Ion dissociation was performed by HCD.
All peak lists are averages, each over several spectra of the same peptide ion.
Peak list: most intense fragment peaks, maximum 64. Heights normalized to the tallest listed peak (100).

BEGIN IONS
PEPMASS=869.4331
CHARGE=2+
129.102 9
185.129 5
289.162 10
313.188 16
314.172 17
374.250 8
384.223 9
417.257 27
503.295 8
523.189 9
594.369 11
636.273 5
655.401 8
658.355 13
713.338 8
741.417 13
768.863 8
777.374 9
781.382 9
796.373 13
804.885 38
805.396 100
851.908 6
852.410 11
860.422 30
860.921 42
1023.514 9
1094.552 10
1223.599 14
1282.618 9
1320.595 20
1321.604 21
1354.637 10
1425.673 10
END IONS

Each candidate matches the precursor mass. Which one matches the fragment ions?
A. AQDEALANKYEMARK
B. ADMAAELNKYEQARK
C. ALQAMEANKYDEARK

Answer: C

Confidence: high, 99%
Annotation:
- 860.921: parent-NH3(2+)
- 860.422: parent-H2O(2+)
- 313.188: b3
- 1223.599: y10
- 796.373: b14(2+)
- 1094.552: y9
- 1354.637: y11
- 1425.673: y12
- 1023.514: y8
- 384.223: b4
- 781.382: y6
- 777.374: y13(2+)
- 129.102: y1-H2O
- 503.295: y4
- 374.250: y3
- 768.863: y13-NH3(2+)
- 713.338: y12(2+)
- 185.129: b2